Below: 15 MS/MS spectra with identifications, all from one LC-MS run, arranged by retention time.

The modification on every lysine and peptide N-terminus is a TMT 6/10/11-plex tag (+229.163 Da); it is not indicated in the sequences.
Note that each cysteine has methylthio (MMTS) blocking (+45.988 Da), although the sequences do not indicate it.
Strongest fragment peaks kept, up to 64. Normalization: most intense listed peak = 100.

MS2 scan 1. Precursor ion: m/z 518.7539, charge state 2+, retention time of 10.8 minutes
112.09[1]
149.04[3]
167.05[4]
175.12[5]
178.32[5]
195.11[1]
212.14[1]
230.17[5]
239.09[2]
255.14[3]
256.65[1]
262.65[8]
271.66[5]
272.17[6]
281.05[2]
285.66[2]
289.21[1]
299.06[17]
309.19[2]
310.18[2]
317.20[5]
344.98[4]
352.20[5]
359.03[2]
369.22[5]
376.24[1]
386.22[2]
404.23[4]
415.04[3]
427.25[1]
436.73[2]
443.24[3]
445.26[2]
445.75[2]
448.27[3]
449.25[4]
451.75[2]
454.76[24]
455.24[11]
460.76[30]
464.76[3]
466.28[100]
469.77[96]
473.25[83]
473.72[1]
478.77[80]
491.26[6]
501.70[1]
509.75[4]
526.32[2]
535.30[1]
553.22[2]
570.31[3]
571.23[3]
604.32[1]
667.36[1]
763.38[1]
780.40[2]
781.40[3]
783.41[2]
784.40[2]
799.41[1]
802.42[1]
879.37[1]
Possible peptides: {"SSS(ph)PPPR": "99%"}
Residues the ladder does not order: none
Identified fragments: y1 +R = 175.12, y2 +P = 272.17, y3 +P = 369.22, y4 +P = 466.28, b1 +S = 317.20, b2 +S = 404.23, b3 +S(ph) = 571.23, y2-NH3 = 255.14, y3-NH3 = 352.20, y4-H2O = 448.27, y4-NH3 = 449.25, y5-H3PO4 = 535.30, b2-H2O = 386.22, b3-H3PO4 = 473.25, b3-H2O = 553.22, b4-H3PO4 = 570.31, b5-H3PO4 = 667.36, a1 = 289.21, a2 = 376.24, precursor-H3PO4^2+ = 469.77, precursor-H2O^2+ = 509.75, internal PP = 195.11, imm(R-NH3) = 112.09, tag ion = 230.17

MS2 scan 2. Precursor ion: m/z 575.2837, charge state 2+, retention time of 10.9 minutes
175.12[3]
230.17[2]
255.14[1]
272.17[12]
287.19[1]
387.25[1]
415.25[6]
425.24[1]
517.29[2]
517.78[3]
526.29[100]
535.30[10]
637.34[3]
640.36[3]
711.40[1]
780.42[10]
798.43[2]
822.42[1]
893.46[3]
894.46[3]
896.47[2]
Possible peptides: {"GQPQAS(ph)PR": "99%"}
Residues the ladder does not order: P3-Q4
Identified fragments: y1 +R = 175.12, y2 +P = 272.17, b1 +G = 287.19, b2 +Q = 415.25, b4 +PQ = 640.36, b5 +A = 711.40, y2-NH3 = 255.14, y6-H3PO4 = 637.34, b6-H3PO4 = 780.42, a2 = 387.25, precursor-H3PO4^2+ = 526.29, tag ion = 230.17

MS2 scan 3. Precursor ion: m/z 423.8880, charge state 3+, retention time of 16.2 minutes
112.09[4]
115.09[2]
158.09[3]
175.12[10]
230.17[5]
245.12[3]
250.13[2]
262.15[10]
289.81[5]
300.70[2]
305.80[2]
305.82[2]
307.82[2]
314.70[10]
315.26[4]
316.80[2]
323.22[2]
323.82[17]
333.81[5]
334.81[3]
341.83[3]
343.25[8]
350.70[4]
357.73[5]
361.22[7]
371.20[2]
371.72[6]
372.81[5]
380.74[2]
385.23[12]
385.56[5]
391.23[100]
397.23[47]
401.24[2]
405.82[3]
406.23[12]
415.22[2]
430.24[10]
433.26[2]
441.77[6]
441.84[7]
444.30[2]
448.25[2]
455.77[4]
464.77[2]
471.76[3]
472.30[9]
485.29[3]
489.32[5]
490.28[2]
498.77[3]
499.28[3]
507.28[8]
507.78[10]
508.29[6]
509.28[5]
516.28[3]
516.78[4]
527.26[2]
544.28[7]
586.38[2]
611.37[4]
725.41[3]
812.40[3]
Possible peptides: {"IERNS(ph)VSR": "99%"}
Residues the ladder does not order: none
Identified fragments: y1 +R = 175.12, y2 +S = 262.15, y3 +V = 361.22, b1 +I = 343.25, b2 +E = 472.30, b3^2+ +R = 314.70, b4^2+ +N = 371.72, y1-NH3 = 158.09, y2-NH3 = 245.12, y4-H3PO4 = 430.24, y5-H3PO4 = 544.28, y6-H3PO4^2+ = 350.70, y7-H3PO4^2+ = 415.22, b3-NH3 = 611.37, b4-NH3 = 725.41, b5-H3PO4^2+ = 406.23, b6-H3PO4^2+ = 455.77, b7-H3PO4^2+ = 499.28, a1 = 315.26, a2 = 444.30, precursor-H3PO4^3+ = 391.23, imm(R-NH3) = 112.09, tag ion = 230.17

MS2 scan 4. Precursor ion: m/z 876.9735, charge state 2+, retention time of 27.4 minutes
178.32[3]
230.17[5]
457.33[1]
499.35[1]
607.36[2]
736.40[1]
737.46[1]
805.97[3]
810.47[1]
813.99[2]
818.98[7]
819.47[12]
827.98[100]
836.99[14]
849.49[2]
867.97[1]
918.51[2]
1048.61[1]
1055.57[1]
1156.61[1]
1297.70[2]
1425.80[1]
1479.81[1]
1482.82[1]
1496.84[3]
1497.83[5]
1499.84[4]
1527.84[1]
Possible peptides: {"LRTHS(ph)IESSGK": "99%"}
Residues the ladder does not order: L1-R2, T3-H4, S8-K11
Identified fragments: y4 = 607.36, y5 +E = 736.40, y6 +I = 849.49, b2 +LR = 499.35, b4 +TH = 737.46, y7-H3PO4 = 918.51, y8-H3PO4 = 1055.57, y9-H3PO4 = 1156.61, b7-H3PO4 = 1048.61, precursor-H3PO4^2+ = 827.98, precursor-H2O^2+ = 867.97, tag ion = 230.17

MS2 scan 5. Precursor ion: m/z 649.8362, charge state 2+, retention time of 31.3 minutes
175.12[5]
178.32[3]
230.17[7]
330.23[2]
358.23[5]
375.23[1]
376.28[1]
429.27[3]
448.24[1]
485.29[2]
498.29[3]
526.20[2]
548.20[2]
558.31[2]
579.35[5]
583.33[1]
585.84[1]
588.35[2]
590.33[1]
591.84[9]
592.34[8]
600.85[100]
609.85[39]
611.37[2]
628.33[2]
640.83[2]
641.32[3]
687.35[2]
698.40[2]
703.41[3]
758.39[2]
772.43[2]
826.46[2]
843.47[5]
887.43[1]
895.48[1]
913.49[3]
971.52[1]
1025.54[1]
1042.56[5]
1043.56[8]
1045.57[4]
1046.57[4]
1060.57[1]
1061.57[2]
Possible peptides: {"QAS(ph)LSQSIR": "99%"}
Residues the ladder does not order: S5-Q6, S7-I8
Identified fragments: y1 +R = 175.12, y3 +SI = 375.23, y5 +SQ = 590.33, y6 +L = 703.41, b1 +Q = 358.23, b2 +A = 429.27, y7-H3PO4 = 772.43, y8-H3PO4 = 843.47, b3-H3PO4 = 498.29, b4-H3PO4 = 611.37, b5-H3PO4 = 698.40, b6-H3PO4 = 826.46, b7-H3PO4 = 913.49, a1 = 330.23, precursor-H3PO4^2+ = 600.85, precursor-H2O^2+ = 640.83, precursor-NH3^2+ = 641.32, tag ion = 230.17

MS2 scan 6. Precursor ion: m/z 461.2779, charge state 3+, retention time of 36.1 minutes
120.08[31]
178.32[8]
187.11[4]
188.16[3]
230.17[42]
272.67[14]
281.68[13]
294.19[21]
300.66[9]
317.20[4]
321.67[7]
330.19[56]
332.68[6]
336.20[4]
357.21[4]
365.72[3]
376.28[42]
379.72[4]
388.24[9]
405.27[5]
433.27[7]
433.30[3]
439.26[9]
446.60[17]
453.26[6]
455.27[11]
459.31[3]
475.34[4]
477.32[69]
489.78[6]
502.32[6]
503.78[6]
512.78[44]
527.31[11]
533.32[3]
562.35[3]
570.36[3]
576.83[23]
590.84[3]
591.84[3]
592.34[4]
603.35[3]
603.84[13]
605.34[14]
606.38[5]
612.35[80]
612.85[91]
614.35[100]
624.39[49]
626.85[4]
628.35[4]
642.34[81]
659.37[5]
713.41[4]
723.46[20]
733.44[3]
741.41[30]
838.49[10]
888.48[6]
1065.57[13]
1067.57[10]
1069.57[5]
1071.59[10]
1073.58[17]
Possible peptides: {"SARDVFTK": "99%"}
Residues the ladder does not order: none
Identified fragments: y1 +K = 376.28, y2 +T = 477.32, y3 +F = 624.39, y4 +V = 723.46, y5 +D = 838.49, y7^2+ +AR = 533.32, b1 +S = 317.20, b2 +A = 388.24, b3^2+ +R = 272.67, b4 +D = 659.37, b4^2+ = 330.19, b5^2+ +V = 379.72, b6^2+ +F = 453.26, b7^2+ +T = 503.78, y2-H2O = 459.31, y3-H2O = 606.38, b3-NH3 = 527.31, b4-NH3 = 642.34, b4-NH3^2+ = 321.67, b5-NH3 = 741.41, b6-NH3 = 888.48, precursor-H2O^3+ = 455.27, imm(F) = 120.08, tag ion = 230.17

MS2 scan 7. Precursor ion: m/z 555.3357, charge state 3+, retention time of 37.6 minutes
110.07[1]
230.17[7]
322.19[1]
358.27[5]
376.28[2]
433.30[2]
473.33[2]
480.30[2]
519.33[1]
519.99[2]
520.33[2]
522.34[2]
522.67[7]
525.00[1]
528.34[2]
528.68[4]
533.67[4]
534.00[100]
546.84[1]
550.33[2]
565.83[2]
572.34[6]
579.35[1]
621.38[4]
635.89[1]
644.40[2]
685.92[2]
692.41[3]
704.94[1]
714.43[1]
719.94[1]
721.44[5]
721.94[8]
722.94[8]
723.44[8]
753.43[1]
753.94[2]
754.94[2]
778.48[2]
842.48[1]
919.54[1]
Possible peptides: {"M(ox)VIRNIATSGK": "90%"}
Residues the ladder does not order: V2-R4, N5-I6
Identified fragments: y1 +K = 376.28, y2 +G = 433.30, y3 +S = 520.33, y4 +T = 621.38, y5 +A = 692.41, y7 +NI = 919.54, y10^2+ +VIR = 644.40, y1-H2O = 358.27, y10-NH3^2+ = 635.89, b5-NH3 = 842.48, precursor-CH4SO^3+ = 534.00, tag ion = 230.17

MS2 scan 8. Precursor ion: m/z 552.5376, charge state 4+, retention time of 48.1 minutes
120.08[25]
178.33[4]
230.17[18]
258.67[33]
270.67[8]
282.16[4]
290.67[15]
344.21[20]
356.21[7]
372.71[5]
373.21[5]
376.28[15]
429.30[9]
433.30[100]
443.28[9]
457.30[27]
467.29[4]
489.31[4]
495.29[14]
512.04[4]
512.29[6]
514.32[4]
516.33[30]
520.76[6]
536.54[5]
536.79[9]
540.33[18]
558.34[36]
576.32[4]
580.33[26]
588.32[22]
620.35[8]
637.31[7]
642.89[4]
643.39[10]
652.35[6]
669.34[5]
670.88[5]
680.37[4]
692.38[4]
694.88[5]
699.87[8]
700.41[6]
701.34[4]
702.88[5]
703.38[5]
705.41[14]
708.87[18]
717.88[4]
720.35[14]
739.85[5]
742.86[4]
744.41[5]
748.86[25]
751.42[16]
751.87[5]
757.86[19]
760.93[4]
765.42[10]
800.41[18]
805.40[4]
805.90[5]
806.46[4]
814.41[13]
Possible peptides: {"NITFTSGRS(ph)PSGLM(ox)GK": "85%", "NITFTS(ph)GRSPSGLM(ox)GK": "10%"}
Residues the ladder does not order: S6-S9, P10-G12
Identified fragments (top candidate): y1 +K = 376.28, y2 +G = 433.30, y3 +M(ox) = 580.33, y3^2+ = 290.67, y11^2+ = 701.34, y12^2+ +T = 751.87, b1 +N = 344.21, b2 +I = 457.30, b3 +T = 558.34, b4 +F = 705.41, b5 +T = 806.46, b9^2+ = 637.31, b12^2+ +PSG = 757.86, b13^2+ +L = 814.41, y3-CH4SO = 516.33, y3-CH4SO^2+ = 258.67, y3-NH3^2+ = 282.16, y11-H3PO4^2+ = 652.35, y11-CH4SO^2+ = 669.34, y12-H3PO4^2+ = 702.88, y12-H2O^2+ = 742.86, b3-H2O = 540.33, b9-H3PO4^2+ = 588.32, b11-H3PO4^2+ = 680.37, b11-H2O^2+ = 720.35, b12-H3PO4^2+ = 708.87, b12-H2O^2+ = 748.86, b13-H3PO4^2+ = 765.42, b13-H2O^2+ = 805.40, a2 = 429.30, precursor-CH4SO^4+ = 536.54, imm(F) = 120.08, tag ion = 230.17, precursor-CH4SO^4+ 13C = 536.79, y12-H3PO4^2+ 13C = 703.38, b13-H2O^2+ 13C = 805.90

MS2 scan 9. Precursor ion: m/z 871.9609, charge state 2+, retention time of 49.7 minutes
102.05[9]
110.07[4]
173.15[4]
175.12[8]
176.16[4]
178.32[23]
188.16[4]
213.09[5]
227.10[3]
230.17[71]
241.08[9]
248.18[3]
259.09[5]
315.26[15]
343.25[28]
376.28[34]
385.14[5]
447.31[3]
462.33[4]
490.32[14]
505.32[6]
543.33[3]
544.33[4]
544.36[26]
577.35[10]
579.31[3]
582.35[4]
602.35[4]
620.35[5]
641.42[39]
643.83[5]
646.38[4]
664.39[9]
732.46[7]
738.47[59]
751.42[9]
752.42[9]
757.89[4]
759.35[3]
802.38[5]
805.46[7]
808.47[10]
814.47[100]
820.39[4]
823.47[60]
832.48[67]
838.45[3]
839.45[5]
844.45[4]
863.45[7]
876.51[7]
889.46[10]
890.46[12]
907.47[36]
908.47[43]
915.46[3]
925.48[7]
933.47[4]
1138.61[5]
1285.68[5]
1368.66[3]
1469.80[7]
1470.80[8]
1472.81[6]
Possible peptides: {"LFSSSSS(ph)PPPAK": "95%"}
Residues the ladder does not order: none
Identified fragments: y1 +K = 376.28, y2 +A = 447.31, y3 +P = 544.36, y4 +P = 641.42, y5 +P = 738.47, b1 +L = 343.25, b2 +F = 490.32, b3 +S = 577.35, b4 +S = 664.39, b5 +S = 751.42, b6 +S = 838.45, b4-H2O = 646.38, b7-H3PO4 = 907.47, a1 = 315.26, a2 = 462.33, precursor-NH3^2+ = 863.45, tag ion = 230.17

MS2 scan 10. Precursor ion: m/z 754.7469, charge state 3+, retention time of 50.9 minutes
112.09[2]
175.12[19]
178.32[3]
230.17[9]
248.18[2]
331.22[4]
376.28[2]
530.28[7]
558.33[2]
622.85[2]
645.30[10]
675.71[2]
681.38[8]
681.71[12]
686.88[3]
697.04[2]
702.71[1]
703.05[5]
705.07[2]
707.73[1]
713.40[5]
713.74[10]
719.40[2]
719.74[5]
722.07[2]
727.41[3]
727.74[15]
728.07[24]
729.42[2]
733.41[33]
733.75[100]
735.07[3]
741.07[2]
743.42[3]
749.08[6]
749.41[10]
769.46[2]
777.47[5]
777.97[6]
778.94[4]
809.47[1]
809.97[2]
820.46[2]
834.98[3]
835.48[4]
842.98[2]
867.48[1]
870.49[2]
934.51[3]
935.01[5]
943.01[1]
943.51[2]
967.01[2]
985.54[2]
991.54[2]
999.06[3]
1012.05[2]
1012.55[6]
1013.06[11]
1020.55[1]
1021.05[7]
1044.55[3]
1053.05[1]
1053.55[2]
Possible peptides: {"GQDDLKEQLAM(ox)VERR": "99%"}
Residues the ladder does not order: G1-D3, L5-K6, M11-E13
Identified fragments: y1 +R = 175.12, y2 +R = 331.22, y11^2+ = 809.47, b3 +GQD = 530.28, b4 +D = 645.30, b6^2+ +LK = 558.33, b7^2+ +E = 622.85, b8^2+ +Q = 686.88, b9^2+ +L = 743.42, b10^2+ +A = 778.94, b14^2+ = 1044.55, y6-CH4SO = 713.40, y11-CH4SO^2+ = 777.47, precursor-CH4SO^3+ = 733.41, precursor-NH3^3+ = 749.08, imm(R-NH3) = 112.09, tag ion = 230.17, precursor-NH3^3+ 13C = 749.41, y11-CH4SO^2+ 13C = 777.97, y11^2+ 13C = 809.97

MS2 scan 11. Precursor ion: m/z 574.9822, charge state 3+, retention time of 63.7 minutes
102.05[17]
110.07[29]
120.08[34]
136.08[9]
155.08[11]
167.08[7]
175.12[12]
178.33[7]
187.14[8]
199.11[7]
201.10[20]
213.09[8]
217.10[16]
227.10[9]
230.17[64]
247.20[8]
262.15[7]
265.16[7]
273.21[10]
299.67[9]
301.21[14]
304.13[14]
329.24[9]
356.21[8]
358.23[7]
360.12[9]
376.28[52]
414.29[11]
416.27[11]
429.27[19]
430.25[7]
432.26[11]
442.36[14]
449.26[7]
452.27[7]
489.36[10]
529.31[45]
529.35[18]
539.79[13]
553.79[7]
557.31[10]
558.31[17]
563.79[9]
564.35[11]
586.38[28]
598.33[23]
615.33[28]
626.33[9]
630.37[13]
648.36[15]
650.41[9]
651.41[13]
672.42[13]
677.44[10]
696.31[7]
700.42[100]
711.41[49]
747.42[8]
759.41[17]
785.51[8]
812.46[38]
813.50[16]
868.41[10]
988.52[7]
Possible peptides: {"VSIGNITLS(ph)PAVSR": "99%"}
Residues the ladder does not order: T7-L8, A11-V12
Identified fragments: y1 +R = 175.12, y2 +S = 262.15, y4 +AV = 432.26, y5 +P = 529.31, y5^2+ = 265.16, y6 +S(ph) = 696.31, b1 +V = 329.24, b2 +S = 416.27, b3 +I = 529.35, b4 +G = 586.38, b5 +N = 700.42, b6 +I = 813.50, y6-H3PO4 = 598.33, y6-H3PO4^2+ = 299.67, y7-H3PO4 = 711.41, y7-H3PO4^2+ = 356.21, y8-H3PO4 = 812.46, a5 = 672.42, a6 = 785.51, tag ion = 230.17

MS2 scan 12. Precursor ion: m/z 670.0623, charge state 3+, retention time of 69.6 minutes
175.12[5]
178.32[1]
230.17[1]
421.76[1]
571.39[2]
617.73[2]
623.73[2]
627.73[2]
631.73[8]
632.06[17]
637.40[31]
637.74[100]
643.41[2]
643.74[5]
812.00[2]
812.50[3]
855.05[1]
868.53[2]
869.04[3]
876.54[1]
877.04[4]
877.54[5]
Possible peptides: {"KLS(ph)GLERDVLAIR": "90%"}
Residues the ladder does not order: K1-E6, R7-D8, V9-I12
Identified fragments: y1 +R = 175.12, y5 = 571.39, y7^2+ +RD = 421.76, b11-H3PO4^2+ = 812.00, b12-H3PO4^2+ = 868.53, precursor-H3PO4^3+ = 637.40, tag ion = 230.17, b11-H3PO4^2+ 13C = 812.50, b12-H3PO4^2+ 13C = 869.04

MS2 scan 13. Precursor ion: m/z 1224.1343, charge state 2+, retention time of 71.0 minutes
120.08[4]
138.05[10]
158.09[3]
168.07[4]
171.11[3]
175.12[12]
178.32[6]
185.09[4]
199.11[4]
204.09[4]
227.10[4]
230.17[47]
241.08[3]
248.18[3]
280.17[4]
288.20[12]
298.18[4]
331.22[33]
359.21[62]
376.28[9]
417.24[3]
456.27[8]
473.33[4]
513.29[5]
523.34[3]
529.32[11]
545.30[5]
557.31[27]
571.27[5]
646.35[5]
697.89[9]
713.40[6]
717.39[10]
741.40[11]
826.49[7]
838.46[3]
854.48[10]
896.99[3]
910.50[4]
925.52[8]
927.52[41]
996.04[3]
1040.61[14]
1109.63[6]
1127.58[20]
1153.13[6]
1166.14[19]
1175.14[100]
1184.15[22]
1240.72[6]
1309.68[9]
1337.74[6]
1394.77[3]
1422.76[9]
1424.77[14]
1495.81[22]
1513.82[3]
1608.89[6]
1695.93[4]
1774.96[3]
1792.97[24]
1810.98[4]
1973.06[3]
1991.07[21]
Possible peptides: {"EPTPSIASDIS(ph)LPIATQELR": "98%"}
Residues the ladder does not order: P4-S5, S8-D9, I10-S11, P13-I14
Identified fragments: y1 +R = 175.12, y2 +L = 288.20, y3 +E = 417.24, y4 +Q = 545.30, y5 +T = 646.35, y6 +A = 717.39, y8 +PI = 927.52, y9 +L = 1040.61, b1 +E = 359.21, b2 +P = 456.27, b3 +T = 557.31, b5 +PS = 741.40, b6 +I = 854.48, b7 +A = 925.52, b9 +SD = 1127.58, y1-NH3 = 158.09, y8-NH3 = 910.50, y10-H3PO4 = 1109.63, y12-H3PO4 = 1337.74, y13-H3PO4 = 1424.77, y14-H3PO4 = 1495.81, y15-H3PO4 = 1608.89, y16-H3PO4 = 1695.93, y17-H3PO4 = 1792.97, y17-H3PO4^2+ = 896.99, y19-H3PO4 = 1991.07, y19-H3PO4^2+ = 996.04, b11-H3PO4 = 1309.68, b12-H3PO4 = 1422.76, a1 = 331.22, a3 = 529.32, a5 = 713.40, a6 = 826.49, precursor-H3PO4^2+ = 1175.14, internal PT-CO = 171.11, internal PS = 185.09, internal PT = 199.11, internal PSI-H2O = 280.17, internal PSI = 298.18, internal PSIASD = 571.27, tag ion = 230.17

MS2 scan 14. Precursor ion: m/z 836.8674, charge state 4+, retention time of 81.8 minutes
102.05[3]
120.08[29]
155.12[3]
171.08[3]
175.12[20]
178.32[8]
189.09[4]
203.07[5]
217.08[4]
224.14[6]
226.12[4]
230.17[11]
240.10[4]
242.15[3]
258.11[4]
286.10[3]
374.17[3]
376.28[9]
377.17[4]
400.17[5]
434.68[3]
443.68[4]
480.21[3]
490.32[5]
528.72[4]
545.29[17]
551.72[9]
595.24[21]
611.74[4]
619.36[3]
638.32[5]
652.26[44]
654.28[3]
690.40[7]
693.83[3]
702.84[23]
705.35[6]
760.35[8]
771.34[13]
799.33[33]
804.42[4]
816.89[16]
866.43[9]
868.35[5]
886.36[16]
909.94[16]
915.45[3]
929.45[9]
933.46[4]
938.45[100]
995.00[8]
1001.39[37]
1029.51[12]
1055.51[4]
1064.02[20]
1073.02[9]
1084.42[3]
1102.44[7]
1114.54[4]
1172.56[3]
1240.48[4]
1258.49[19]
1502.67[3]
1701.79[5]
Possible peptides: {"CTDGFSDTSS(ph)IGSVLDEADREVSNLTDR": "95%"}
Residues the ladder does not order: C1-T2, S9-S10, A18-D19, S23-D27
Identified fragments: y1 +R = 175.12, y6 = 705.35, y7 +V = 804.42, y8 +E = 933.46, y9^2+ +R = 545.29, y11^2+ +AD = 638.32, y12^2+ +E = 702.84, y13^2+ +D = 760.35, y14^2+ +L = 816.89, y15^2+ +V = 866.43, y16^2+ +S = 909.94, y17^2+ +G = 938.45, y18^2+ +I = 995.00, b2 +CT = 480.21, b3 +D = 595.24, b4 +G = 652.26, b5 +F = 799.33, b6 +S = 886.36, b7 +D = 1001.39, b8 +T = 1102.44, y3-NH3 = 374.17, y8-H2O = 915.45, y12-H2O^2+ = 693.83, y13-NH3 = 1502.67, y17-H2O^2+ = 929.45, y19-H3PO4^2+ = 1029.51, y20-H3PO4^2+ = 1073.02, b6-H2O = 868.35, b8-H2O = 1084.42, b10-H3PO4 = 1258.49, a5 = 771.34, internal TS-H2O = 171.08, internal TS = 189.09, internal SD = 203.07, internal TD = 217.08, imm(E) = 102.05, imm(F) = 120.08, tag ion = 230.17

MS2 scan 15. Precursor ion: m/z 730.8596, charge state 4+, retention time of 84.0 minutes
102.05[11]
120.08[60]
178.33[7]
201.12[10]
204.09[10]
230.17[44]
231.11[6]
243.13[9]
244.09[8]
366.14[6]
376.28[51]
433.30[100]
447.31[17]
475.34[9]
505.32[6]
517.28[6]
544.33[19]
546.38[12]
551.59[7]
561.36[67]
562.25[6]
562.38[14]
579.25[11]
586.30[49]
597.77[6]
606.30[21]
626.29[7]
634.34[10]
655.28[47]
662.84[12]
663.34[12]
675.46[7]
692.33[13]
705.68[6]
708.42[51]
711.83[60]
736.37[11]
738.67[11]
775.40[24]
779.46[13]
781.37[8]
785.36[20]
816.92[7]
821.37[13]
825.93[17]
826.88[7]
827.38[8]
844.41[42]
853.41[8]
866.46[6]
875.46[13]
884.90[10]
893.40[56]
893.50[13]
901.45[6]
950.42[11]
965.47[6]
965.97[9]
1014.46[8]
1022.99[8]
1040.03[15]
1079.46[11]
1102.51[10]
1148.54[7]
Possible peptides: {"SAES(ph)PRDAADLFTDLENAFQGK": "98%"}
Residues the ladder does not order: S1-E3, S4-A8, T13-D14, L15-E16
Identified fragments: y1 +K = 376.28, y2 +G = 433.30, y3 +Q = 561.36, y4 +F = 708.42, y5 +A = 779.46, y6 +N = 893.50, b3 +SAE = 517.28, b8^2+ = 562.25, b9^2+ +A = 597.77, b10^2+ +D = 655.28, b11^2+ +L = 711.83, b12^2+ +F = 785.36, b14^2+ +TD = 893.40, b16^2+ +LE = 1014.46, y3-NH3 = 544.33, b4-H3PO4 = 586.30, b10-H3PO4^2+ = 606.30, b11-H3PO4^2+ = 662.84, b12-H3PO4^2+ = 736.37, b13-H2O^2+ = 826.88, b14-H3PO4^2+ = 844.41, b16-H3PO4^2+ = 965.47, internal LE = 243.13, internal EN = 244.09, internal PRDAAD = 626.29, imm(E) = 102.05, imm(F) = 120.08, tag ion = 230.17, b11-H3PO4^2+ 13C = 663.34, b13-H2O^2+ 13C = 827.38, b16-H3PO4^2+ 13C = 965.97
Likely also present: AAFDM(ox)FDADGGGDISVK (3+), giving y2 = 475.34, y3 = 562.38, b4 = 634.34, y4 = 675.46, b5 = 781.37

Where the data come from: Sample origin: Mus musculus. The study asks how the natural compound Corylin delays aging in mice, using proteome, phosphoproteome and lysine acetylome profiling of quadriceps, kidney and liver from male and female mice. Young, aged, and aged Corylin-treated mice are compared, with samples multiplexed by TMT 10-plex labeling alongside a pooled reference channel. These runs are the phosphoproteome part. Peptides were produced with trypsin as the protease. Data acquired on Orbitrap Fusion Lumos.